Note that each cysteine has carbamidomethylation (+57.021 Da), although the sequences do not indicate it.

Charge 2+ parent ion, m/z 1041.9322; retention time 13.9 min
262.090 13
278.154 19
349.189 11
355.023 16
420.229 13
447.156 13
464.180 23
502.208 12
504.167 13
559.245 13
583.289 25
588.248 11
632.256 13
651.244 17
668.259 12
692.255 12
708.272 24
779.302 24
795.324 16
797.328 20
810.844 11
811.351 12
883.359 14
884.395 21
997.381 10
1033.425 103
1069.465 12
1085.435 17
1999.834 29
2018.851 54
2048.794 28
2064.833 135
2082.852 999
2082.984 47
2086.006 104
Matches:
  QSTM[Oxidation]GFGAM[Oxidation]AADNADYAAMK (probable, 90%)
Molecular formula: C85H131N23O32S3
Monoisotopic mass: 2081.8493 Da
Intensity explained: 70%
Bond coverage: 8 of 19
Ions assigned: p 2082.852; p-NH3^2 1033.425; y5 583.289; b7-NH3 708.272; b8-NH3 779.302; b4 464.180; y2 278.154; b6-NH3 651.244; b11 1085.435; b4-NH3 447.156; b5-NH3 504.167; y4 420.229; b6 668.259; y10 1069.465; y3 349.189; b10-NH3 997.381

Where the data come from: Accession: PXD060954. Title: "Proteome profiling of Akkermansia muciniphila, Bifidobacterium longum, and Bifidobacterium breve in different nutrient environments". Sample origin: Akkermansia muciniphila ATCC BAA-835. Recorded for this sample: strain: ATCC BAA-835; treatment: monoculture; medium: BHI base medium; material: cell pellet; time: 24 h. The protease here was trypsin. The peptides were measured on timsTOF Pro.